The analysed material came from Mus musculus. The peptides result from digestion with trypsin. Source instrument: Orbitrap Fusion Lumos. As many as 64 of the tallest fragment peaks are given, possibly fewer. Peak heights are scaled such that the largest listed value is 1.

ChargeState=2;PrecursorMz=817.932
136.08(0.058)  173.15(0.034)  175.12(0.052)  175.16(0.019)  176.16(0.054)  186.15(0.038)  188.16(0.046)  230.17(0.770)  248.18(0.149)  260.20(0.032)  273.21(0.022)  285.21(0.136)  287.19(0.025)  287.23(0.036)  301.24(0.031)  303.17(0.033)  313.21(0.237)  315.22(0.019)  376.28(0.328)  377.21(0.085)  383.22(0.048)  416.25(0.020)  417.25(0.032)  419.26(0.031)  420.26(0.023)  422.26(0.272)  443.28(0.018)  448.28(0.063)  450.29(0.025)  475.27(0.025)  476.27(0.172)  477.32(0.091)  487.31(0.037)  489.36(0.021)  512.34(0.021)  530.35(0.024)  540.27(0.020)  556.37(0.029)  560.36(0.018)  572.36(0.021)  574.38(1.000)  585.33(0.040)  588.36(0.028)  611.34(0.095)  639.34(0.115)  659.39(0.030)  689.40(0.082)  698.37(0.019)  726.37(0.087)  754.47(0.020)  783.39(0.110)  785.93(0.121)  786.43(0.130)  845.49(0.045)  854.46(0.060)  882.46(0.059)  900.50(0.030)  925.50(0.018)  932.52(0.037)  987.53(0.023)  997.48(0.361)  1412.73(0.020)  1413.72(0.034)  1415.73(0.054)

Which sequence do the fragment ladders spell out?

Charge 2+ and m/z 817.932 put the neutral mass of the precursor at 1633.849 Da.

y series | from C-terminus | start H2O + H+ (19.018):
y1 376.28: +357.26 = K(+229.16)
y2 477.32: +101.04 = T
y3 574.38: +97.06 = P
y4 689.40: +115.02 = D
y ion 845.49: +156.09 = a gap, perhaps R, or G + V
y ion 932.52: +87.03 = S
Mass difference, last y ion to MH+: 702.34 = an open gap

Start at 1.007 (a proton) and follow the b series from the N-terminus:
b1 377.21: +376.20 = M(+15.99) with the terminal +229.16
b2 540.27: +163.06 = Y

Across the two ladders, b 540.27 to the complement of y 932.52: 163.07 = Y

What the steps support is (+229.16)-M(+15.99)YYS<156.09>DPTK(+229.16); they leave the rest open.

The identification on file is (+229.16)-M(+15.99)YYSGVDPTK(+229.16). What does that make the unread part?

156.09 Da is GV, whose residues add up to 156.090.
Peptide mass: 1633.843 Da (calculated).

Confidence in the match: high
Fragment assignments:
mz,ion
574.38,y3
230.17,tag ion
997.48,b7-64
376.28,y1
476.27,b2-64
786.43,p-64^2+i
785.93,p-64^2
639.34,b3-64
783.39,b5-64
477.32,y2
726.37,b4-64
377.21,b1
689.40,y4
882.46,b6-64
136.08,immonium Y
845.49,y6
932.52,y7
556.37,y3-18
540.27,b2